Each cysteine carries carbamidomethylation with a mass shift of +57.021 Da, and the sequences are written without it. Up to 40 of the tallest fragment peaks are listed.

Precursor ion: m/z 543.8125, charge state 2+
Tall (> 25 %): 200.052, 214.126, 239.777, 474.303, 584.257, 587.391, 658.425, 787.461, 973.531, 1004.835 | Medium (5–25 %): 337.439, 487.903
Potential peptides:
* IGEEAIVK(lac)R, 75%
Ions assigned: y3 = 474.303 | y4 = 587.391 | y5 = 658.425 | y6 = 787.461 | y8 = 973.531

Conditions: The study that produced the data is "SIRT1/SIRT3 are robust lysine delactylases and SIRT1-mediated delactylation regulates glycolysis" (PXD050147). The specimen is from Homo sapiens. HepG2 cell lysates were digested in solution with trypsin. Peptides were enriched with pan anti-Kla or pan anti-Kac antibody beads in NETN buffer, eluted with 0.1% TFA, and analysed label-free on a Q Exactive HF. The sample: strain: HepG2; material: cells; health: hepatoblastoma; genotype: SIRT1 knockout; extract: lysine lactylation peptide enrichment (pan anti-Kla). Proteins were digested with trypsin. Tandem mass spectra were obtained on Q Exactive HF by means of HCD fragmentation.